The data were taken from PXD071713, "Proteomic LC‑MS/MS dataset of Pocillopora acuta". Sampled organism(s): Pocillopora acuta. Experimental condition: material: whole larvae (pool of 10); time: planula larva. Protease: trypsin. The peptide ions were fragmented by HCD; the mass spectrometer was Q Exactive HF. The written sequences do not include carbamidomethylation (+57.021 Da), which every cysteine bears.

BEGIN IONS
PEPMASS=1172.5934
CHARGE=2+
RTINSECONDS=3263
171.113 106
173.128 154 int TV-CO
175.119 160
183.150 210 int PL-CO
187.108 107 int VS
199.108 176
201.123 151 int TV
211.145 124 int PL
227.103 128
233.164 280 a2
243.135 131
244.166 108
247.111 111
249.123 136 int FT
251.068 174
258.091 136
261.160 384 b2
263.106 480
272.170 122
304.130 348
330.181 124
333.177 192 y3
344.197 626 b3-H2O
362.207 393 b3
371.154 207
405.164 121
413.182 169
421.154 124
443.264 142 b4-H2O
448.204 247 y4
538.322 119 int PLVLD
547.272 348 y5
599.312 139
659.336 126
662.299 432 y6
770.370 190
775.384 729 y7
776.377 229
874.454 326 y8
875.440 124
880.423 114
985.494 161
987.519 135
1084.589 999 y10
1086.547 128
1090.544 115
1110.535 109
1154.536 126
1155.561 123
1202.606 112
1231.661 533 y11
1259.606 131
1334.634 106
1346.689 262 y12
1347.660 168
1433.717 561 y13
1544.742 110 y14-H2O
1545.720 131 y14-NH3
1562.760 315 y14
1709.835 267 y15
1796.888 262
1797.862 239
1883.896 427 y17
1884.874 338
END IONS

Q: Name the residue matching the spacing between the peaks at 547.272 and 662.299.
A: Difference 115.027, in line with aspartate (D) (residue mass 115.027).

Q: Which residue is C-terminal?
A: K (lysine).

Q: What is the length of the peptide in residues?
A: Residue count: 21.

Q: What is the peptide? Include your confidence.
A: LFTVSSFESDFPLVLDVDGEK, highly likely

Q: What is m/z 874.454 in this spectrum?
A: The peak at m/z 874.454 is assigned to y8, which represents the last 8 residues (VLDVDGEK), charge 1+.

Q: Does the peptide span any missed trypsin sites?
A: The peptide contains none.

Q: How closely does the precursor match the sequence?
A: +8.5 ppm, based on a calculated m/z of 1172.5834.